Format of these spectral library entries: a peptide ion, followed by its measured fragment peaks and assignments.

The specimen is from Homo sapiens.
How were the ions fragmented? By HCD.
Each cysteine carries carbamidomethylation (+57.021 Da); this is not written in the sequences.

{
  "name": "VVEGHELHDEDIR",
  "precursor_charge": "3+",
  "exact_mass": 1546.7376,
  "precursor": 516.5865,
  "moz": [110.072, 120.081, 129.102, 131.817, 133.086, 136.076, 147.113, 157.133, 171.149, 175.119, 195.086, 199.144, 201.123, 249.123, 269.002, 284.087, 288.202, 324.130, 375.149, 378.776, 414.704, 422.961, 483.564, 499.277, 503.238, 566.259, 582.273, 610.788, 647.299, 657.784, 666.303, 675.303, 724.840, 784.357, 897.442, 929.726, 1026.482, 1062.413, 1084.570, 1505.638],
  "RelativeIntensity": [1095, 2141, 1877, 310, 434, 598, 632, 506, 6362, 1000, 529, 2203, 679, 731, 417, 621, 9999, 1113, 479, 413, 731, 518, 746, 1636, 561, 654, 2514, 2390, 718, 544, 1732, 3669, 2756, 2406, 1922, 576, 949, 1054, 623, 679],
  "annotation": ["imm(H)", "", "", "", "", "", "", "", "a2", "y1", "internal GH", "b2", "", "", "", "", "y2", "internal EGH", "", "", "", "", "y12+++", "", "", "", "y9++", "y10++", "y5", "", "y11-H2O++", "y11++", "y12++", "y6", "y7", "", "y8", "", "", ""]
}
Reliability: 0.99

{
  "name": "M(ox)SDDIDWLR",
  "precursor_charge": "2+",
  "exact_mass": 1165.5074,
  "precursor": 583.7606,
  "moz": [102.055, 120.081, 129.102, 130.086, 136.075, 143.081, 147.076, 147.112, 166.086, 171.076, 175.118, 185.128, 199.071, 201.122, 207.079, 227.066, 229.118, 235.074, 242.148, 245.076, 272.171, 285.129, 288.203, 321.065, 322.186, 338.181, 416.286, 451.266, 474.281, 564.348, 589.306, 679.372, 702.388, 790.411, 807.431, 817.425, 932.448, 1019.474, 1020.464, 1029.455],
  "RelativeIntensity": [2788, 4504, 5019, 3066, 5468, 4206, 1335, 4194, 1338, 1131, 9633, 1070, 1280, 4658, 1262, 1041, 1478, 1187, 1189, 3310, 1117, 1019, 2905, 2348, 4152, 2788, 1327, 3523, 7807, 3357, 9999, 3757, 4052, 1330, 4321, 4697, 4853, 3337, 1224, 2458],
  "annotation": ["", "", "", "", "", "", "", "", "", "b2-CH4SO", "y1", "", "", "", "a2", "", "", "b2", "", "", "", "", "y2", "", "", "", "", "", "y3", "", "y4", "", "y5", "", "", "y6", "y7", "y8", "", ""]
}
Reliability: 0.99

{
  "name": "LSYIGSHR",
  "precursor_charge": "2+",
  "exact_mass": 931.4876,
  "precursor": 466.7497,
  "moz": [110.071, 125.107, 129.102, 130.086, 136.076, 145.097, 147.113, 173.093, 173.128, 175.119, 201.123, 223.107, 237.134, 238.138, 249.159, 251.102, 277.154, 285.161, 312.178, 346.176, 364.186, 364.939, 366.692, 367.182, 399.210, 410.209, 418.265, 422.926, 438.221, 439.204, 456.230, 533.292, 552.292, 569.315, 632.362, 732.377, 760.408, 802.387, 819.409, 829.394],
  "RelativeIntensity": [631, 322, 751, 327, 5937, 540, 485, 371, 1616, 1743, 1199, 1087, 934, 1072, 2023, 607, 319, 417, 381, 2280, 508, 837, 936, 814, 669, 632, 371, 634, 351, 382, 9999, 1201, 315, 5444, 777, 4189, 540, 315, 3418, 381],
  "annotation": ["imm(H)", "", "", "", "imm(Y)", "", "", "", "a2", "y1", "b2", "internal SY-CO", "", "", "internal YI-CO", "internal SY", "internal YI", "y5++", "y2", "b3-H2O", "b3", "", "y6++", "", "y3", "y7++", "", "", "y4-H2O", "y4-NH3", "y4", "", "y5-NH3", "y5", "", "y6", "", "y7-NH3", "y7", ""]
}
Reliability: 0.99

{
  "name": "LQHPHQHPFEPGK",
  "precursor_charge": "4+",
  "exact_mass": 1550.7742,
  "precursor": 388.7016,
  "moz": [110.072, 129.103, 130.087, 136.076, 147.113, 204.134, 217.134, 220.119, 221.104, 225.124, 235.120, 242.150, 245.128, 248.114, 248.161, 249.098, 266.125, 284.009, 301.155, 301.187, 337.679, 354.169, 363.178, 370.999, 374.171, 379.209, 412.219, 425.724, 472.240, 474.237, 474.561, 483.211, 500.238, 532.767, 538.769, 561.255, 577.298, 587.297, 674.352, 741.379],
  "RelativeIntensity": [6533, 4052, 2494, 703, 2269, 2658, 2148, 1754, 3027, 713, 4650, 710, 1341, 1847, 628, 4245, 1322, 2054, 638, 9999, 5019, 636, 1516, 3078, 2500, 1673, 1759, 1727, 1664, 1422, 815, 684, 1631, 3139, 1647, 1451, 1826, 2494, 2690, 688],
  "annotation": ["imm(H)", "y1-H2O", "y1-NH3", "", "y1", "y2", "internal PF-CO", "", "", "b2-NH3", "internal HP", "b2", "internal PF", "", "", "", "internal QH", "", "", "y3", "y6++", "", "internal QHP", "", "internal PFE", "b3", "y4-H2O", "", "", "", "", "", "internal QHPH", "", "y9++", "", "y5", "y10++", "y6", "b6"]
}
Reliability: 0.99

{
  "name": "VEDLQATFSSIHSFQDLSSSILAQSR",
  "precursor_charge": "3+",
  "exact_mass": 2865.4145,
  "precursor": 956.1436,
  "moz": [201.123, 229.118, 242.151, 344.145, 457.231, 461.247, 496.279, 574.329, 602.769, 656.325, 686.808, 695.810, 722.325, 731.332, 731.834, 774.445, 838.424, 845.960, 861.487, 904.447, 948.511, 973.510, 982.006, 1055.528, 1061.587, 1062.610, 1106.052, 1132.567, 1141.570, 1176.629, 1197.102, 1204.541, 1205.583, 1206.103, 1304.684, 1319.659, 1451.736, 1462.669, 1538.774, 1675.833],
  "RelativeIntensity": [3791, 4177, 1618, 9999, 1642, 1925, 1032, 2951, 1600, 2012, 2527, 2134, 2184, 2068, 2539, 2469, 2352, 2001, 3632, 1798, 5058, 2390, 1889, 3220, 2361, 1571, 5161, 983, 6630, 3142, 4077, 2585, 5043, 2590, 2527, 2944, 2749, 1844, 3899, 2229],
  "annotation": ["a2", "b2", "internal LQ", "b3", "b4", "y4", "", "y5", "", "b6", "", "", "", "", "", "y7", "y15++", "", "y8", "b8", "y9", "", "y18++", "y19++", "y10", "", "y20++", "y21-H2O++", "y21++", "y11", "y22-NH3++", "", "y22++", "", "y12", "y24++", "y13", "", "y14", "y15"]
}
Reliability: 0.99